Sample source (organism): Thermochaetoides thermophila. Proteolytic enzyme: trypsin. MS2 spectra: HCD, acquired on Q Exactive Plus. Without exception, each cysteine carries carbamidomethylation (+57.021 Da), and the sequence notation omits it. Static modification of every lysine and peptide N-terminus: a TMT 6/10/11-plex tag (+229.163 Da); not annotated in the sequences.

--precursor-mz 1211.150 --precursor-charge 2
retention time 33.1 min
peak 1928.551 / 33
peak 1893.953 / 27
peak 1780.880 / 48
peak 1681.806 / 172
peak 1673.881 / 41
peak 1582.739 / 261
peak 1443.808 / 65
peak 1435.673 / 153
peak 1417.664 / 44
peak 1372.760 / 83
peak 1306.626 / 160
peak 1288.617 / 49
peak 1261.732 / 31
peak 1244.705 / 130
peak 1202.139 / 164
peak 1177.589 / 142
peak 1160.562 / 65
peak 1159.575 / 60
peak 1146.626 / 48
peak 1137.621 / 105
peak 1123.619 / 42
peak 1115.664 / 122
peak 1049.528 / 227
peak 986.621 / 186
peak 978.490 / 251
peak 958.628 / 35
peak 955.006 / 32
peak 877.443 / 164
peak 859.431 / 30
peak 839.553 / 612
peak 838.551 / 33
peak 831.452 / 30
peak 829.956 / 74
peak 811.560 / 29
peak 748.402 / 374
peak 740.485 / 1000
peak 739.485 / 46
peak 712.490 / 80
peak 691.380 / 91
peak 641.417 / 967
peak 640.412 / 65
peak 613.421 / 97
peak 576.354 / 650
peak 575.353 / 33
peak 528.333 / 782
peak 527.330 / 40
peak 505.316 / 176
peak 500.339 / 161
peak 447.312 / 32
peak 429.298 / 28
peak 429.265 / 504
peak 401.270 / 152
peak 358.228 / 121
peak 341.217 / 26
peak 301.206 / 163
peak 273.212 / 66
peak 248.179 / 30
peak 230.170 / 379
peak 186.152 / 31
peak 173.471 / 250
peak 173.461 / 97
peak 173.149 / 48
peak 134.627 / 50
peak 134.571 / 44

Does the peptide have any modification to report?
No, none.

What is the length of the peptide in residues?
A total of 19 residues.

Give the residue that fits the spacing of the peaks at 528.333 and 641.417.
The gap comes to 113.084. The residue that fits is leucine or isoleucine (L/I), residue mass 113.084.

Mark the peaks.
ion	m/z
b6	740.485
b5	641.417
b4	528.333
y3	576.354
b7	839.553
b3	429.265
cleaved tag	230.170
y5	748.402
y12	1582.739
y7	978.490
y8	1049.528
b8	986.621
y2	505.316
y13	1681.806
parent-H2O++	1202.139
y6	877.443
b1	301.206
a4	500.339
y10	1306.626
y11	1435.673
a3	401.270
y9	1177.589
b10	1244.705
b9	1115.664
b2	358.228
b18++	1137.621
a5	613.421
y4	691.380
b11	1372.760
a6	712.490
a1	273.212
y9-NH3	1160.562
b12	1443.808
y9-H2O	1159.575
y10-H2O	1288.617
y14	1780.880
y11-H2O	1417.664
b14	1673.881
a8	958.628
y6-H2O	859.431
a7	811.560
int AK	429.298
y15	1893.953
int GAVL	341.217

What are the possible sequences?
AGAVLVVFEEQATEGDAKE
Confidence in the match: almost certain

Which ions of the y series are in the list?
y2, y3, y4, y5, y6, y7, y8, y9, y10, y11, y12, y13, y14 and y15.